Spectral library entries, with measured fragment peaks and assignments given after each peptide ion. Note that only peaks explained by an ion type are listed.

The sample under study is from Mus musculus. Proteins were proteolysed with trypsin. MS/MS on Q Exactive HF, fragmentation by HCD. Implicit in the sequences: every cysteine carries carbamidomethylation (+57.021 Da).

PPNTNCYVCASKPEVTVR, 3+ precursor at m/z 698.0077
133.04|20 "imm. C(cam)"
136.08|61 "imm. Y"
175.12|38 "y1"
309.16|10 "b3"
319.11|14 "internal CAS"
326.17|13 "internal PEV"
375.24|8 "y3"
410.20|11 "b4"
423.17|6 "internal CYV"
474.30|21 "y4"
524.25|19 "b5"
603.35|9 "y5"
684.28|20 "b6"
700.40|100 "y6"
828.50|14 "y7"
847.34|16 "b7"
915.52|15 "y8"
918.41|9 "a8"
946.41|14 "b8"
986.56|18 "y9"
1146.59|17 "y10"
1147.59|20 "y10+i"
Assignment confidence: high

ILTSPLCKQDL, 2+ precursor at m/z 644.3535
132.10|6 "y1"
133.04|7 "imm. C(cam)"
199.18|100 "a2"
227.18|43 "b2"
229.12|3 "y2-H2O"
247.13|7 "y2"
280.17|6 "internal SPL-H2O"
298.18|4 "internal SPL"
310.21|11 "b3-H2O"
328.22|9 "b3"
357.18|7 "y3-H2O"
371.18|25 "internal PLC"
375.19|4 "y3"
397.25|5 "b4-H2O"
399.22|3 "internal LTSP"
402.22|3 "internal LCK"
417.19|11 "internal CKQ"
437.23|12 "y7^2"
458.21|5 "internal SPLC"
499.27|25 "internal PLCK"
503.28|18 "y4"
530.28|3 "internal LCKQ"
532.22|11 "internal CKQD"
627.33|12 "internal PLCKQ"
646.28|4 "y5-NH3"
663.31|22 "y5"
742.36|16 "internal PLCKQD"
776.40|7 "y6"
855.44|3 "y7-H2O"
856.42|5 "y7-NH3"
873.45|33 "y7"
960.48|8 "y8"
1061.53|7 "y9"
Assignment confidence: high